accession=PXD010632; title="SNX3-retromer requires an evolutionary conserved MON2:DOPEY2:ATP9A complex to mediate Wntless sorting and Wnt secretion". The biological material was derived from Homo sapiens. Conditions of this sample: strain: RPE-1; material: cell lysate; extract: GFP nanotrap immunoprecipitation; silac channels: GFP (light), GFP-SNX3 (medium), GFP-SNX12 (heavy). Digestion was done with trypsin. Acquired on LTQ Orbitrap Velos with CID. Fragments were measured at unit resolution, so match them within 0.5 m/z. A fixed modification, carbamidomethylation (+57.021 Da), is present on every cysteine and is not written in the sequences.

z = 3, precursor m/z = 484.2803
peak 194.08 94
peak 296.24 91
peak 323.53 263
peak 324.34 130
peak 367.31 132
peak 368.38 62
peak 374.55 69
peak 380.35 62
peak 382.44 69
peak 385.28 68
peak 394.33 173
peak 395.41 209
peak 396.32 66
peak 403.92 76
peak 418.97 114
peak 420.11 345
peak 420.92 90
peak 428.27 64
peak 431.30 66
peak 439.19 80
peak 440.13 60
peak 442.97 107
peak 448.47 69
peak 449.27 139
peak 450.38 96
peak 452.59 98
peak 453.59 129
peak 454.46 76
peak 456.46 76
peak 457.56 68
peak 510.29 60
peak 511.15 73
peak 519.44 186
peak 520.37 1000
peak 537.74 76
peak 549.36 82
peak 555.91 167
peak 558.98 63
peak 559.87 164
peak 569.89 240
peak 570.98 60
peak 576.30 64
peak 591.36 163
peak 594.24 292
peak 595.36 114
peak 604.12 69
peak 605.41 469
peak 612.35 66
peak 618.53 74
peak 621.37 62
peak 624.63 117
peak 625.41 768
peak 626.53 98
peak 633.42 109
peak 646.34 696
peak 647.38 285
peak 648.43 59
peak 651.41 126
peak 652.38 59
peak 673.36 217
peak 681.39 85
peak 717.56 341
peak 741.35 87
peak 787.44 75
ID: QLAVAEGK[Label:13C(6)15N(2)]PPEAPK[Label:13C(6)15N(2)] [very high]
PTMs: a heavy SILAC label on K8 and a heavy SILAC label on K14; Formula: C52[13C]12H107N13[15N]4O20; Bond coverage: 6 of 13; Protein: Methionine--tRNA ligase, cytoplasmic (MARS1, P56192); Taxon: Homo sapiens; Neutral mass: 1449.819 Da
Peak identities: 520.37: y10^2; 646.34: y6; 605.41: y12^2; 420.11: y8^2; 594.24: b6-H2O; 647.38: y6 isotope; 569.89: y11^2; 394.33: b4-H2O or b8-H2O^2; 555.91: b11-H2O^2; 591.36: b12-H2O^2; 595.36: b6-H2O isotope; 442.97: b9-H2O^2; 296.24: b3-NH3; 549.36: y5; 787.44: b8-H2O; 612.35: b6